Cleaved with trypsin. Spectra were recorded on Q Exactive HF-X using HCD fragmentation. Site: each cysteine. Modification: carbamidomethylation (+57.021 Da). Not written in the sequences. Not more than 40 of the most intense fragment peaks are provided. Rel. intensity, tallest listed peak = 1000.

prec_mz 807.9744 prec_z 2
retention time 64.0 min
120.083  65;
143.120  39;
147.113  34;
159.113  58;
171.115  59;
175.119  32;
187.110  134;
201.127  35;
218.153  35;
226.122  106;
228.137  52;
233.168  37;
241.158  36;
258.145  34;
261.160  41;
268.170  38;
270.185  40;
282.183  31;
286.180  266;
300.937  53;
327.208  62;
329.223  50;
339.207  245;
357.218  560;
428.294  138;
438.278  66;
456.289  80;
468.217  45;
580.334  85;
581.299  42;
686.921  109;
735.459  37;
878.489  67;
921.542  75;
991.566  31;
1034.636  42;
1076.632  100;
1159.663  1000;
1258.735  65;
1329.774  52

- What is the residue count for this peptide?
  Its length is 15 residues.

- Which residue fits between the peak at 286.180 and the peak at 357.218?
  Between the peaks lies a gap of 71.038, matching alanine (A), for which the residue mass is 71.037.

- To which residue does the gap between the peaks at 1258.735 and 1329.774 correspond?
  With a residue mass of 71.037, alanine (A) matches the gap of 71.039.

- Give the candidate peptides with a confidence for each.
  * SVVAVPALFLQEVSR [0.99]

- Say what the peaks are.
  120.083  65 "Imm-F";
143.120  39 "int(VA-CO)";
147.113  34 "?";
159.113  58 "a2";
171.115  59 "int(VA)";
175.119  32 "y1";
187.110  134 "b2";
201.127  35 "?";
218.153  35 "?";
226.122  106 "?";
228.137  52 "?";
233.168  37 "?";
241.158  36 "?";
258.145  34 "?";
261.160  41 "?";
268.170  38 "b3-H2O";
270.185  40 "int(VVA)";
282.183  31 "int(PAL)";
286.180  266 "b3";
300.937  53 "?";
327.208  62 "?";
329.223  50 "a4";
339.207  245 "b4-H2O";
357.218  560 "b4";
428.294  138 "a5";
438.278  66 "b5-H2O";
456.289  80 "b5";
468.217  45 "?";
580.334  85 "y10^2";
581.299  42 "?";
686.921  109 "?";
735.459  37 "?";
878.489  67 "y7";
921.542  75 "?";
991.566  31 "y8";
1034.636  42 "?";
1076.632  100 "?";
1159.663  1000 "y10";
1258.735  65 "y11";
1329.774  52 "y12"

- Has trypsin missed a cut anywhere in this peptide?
  No site was missed.